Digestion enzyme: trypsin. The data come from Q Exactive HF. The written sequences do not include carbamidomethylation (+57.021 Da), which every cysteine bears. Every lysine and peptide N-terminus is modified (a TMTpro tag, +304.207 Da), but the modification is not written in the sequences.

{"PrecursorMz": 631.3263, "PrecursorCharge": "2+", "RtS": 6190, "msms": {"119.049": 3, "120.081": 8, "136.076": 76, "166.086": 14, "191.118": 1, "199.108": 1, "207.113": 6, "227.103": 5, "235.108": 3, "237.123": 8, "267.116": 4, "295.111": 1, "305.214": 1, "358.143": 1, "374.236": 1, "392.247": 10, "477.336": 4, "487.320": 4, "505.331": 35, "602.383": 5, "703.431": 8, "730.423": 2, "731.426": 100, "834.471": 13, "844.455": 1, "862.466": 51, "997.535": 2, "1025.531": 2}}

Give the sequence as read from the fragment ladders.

Precursor at m/z 631.3263 and 2+, hence neutral mass 1260.638 Da.

b ions: N-terminus first, starting mass one proton (1.007):
b1 392.247: +391.240 = S with the terminal +304.21
b2 505.331: +113.084 = L/I
b3 602.383: +97.052 = P
b4 731.426: +129.043 = E
b5 862.466: +131.040 = M
b6 1025.531: +163.065 = Y
Step from the final b ion to the whole peptide (MH+ - H2O): 218.10 = a gap that could be A + F

Reading, N- to C-terminus: SLPEMY<218.10> (unresolved stretches are given as masses). L stands for leucine or isoleucine, which have the same mass.

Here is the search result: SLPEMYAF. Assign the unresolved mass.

218.10 Da is AF, whose residues add up to 218.106.
The whole peptide comes to 1260.639 Da, against 1260.638 measured.

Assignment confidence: 99%
Peak annotations:
ion	m/z
b4	731.426
Imm-Y	136.076
b5	862.466
b2	505.331
y1	166.086
a5	834.471
b1	392.247
a4	703.431
Imm-F	120.081
y2	237.123
internal-YA-28	207.113
internal-PE	227.103
b3	602.383
b2-18	487.320
internal-MY-28	267.116
a2	477.336
internal-YA	235.108
b6	1025.531
a6	997.535
internal-PEM	358.143
internal-MY	295.111
b5-18	844.455
internal-PE-28	199.108
tag ion	305.214